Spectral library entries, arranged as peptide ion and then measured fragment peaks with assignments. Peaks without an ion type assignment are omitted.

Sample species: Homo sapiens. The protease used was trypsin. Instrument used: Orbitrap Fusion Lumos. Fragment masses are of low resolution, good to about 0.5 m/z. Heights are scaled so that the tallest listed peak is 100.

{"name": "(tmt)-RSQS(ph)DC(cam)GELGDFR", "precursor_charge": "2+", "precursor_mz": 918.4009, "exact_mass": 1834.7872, "moz": [304.39,322.33,386.39,589.48,607.49,708.95,768.62,782.53,785.65,855.55,883.49,953.58,1050.52,1131.73,1137.67,1229.54,1244.81,1352.63,1399.67,1416.81,1496.77,1514.66], "height": [5,81,6,6,12,8,5,6,47,16,21,56,3,11,4,4,2,9,6,100,3,30], "label": ["y2-H2O","y2","b1","y5-H2O","y5","b11-H3PO4++","b4","b12-H3PO4++","b5-H3PO4","a5","b5","y8","y9-H2O","b8-H3PO4","y10-H3PO4","b8","b9-H3PO4","y12-H3PO4","b10","b11-H3PO4","b11-H2O","b11"]}
Assignment confidence: 0.85
Lower-ranked matches: (tmt)-RS(ph)QSDC(cam)GELGDFR - 0.10